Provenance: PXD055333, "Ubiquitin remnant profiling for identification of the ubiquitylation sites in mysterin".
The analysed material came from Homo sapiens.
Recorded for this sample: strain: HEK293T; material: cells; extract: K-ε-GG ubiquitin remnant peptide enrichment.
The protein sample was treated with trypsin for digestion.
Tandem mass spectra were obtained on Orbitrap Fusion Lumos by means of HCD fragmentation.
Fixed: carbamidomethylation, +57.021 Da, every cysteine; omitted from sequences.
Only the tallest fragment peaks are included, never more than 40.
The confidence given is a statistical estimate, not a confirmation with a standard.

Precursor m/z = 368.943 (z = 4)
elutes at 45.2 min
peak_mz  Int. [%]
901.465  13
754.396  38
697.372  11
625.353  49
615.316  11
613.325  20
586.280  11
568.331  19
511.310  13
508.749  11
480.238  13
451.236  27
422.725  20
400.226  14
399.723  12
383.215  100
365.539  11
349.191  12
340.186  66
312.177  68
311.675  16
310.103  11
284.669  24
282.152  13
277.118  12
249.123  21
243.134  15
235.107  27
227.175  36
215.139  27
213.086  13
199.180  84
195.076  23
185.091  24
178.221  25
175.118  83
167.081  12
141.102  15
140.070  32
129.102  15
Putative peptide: IIETDFEK(+114.04)AHR
Estimated confidence: 0.99
Also possible: none found
PTMs: a diglycine remnant of ubiquitin on K8
Matched intensity: 55%
Bonds covered: 8 of 10
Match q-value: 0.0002
Source protein: Zinc transporter ZIP3 (SLC39A3, Q9BRY0)
What each peak is:
175.12,y1 +R
312.18,y2 +H
383.22,y3 +A
625.35,y4 +K(+114.04)
754.40,y5 +E
901.47,y6 +F
451.24,y6^2
508.75,y7^2 +D
227.18,b2 +II
199.18,a2
215.14,internal IE-CO
243.13,internal IE
249.12,internal FE-CO
277.12,internal FE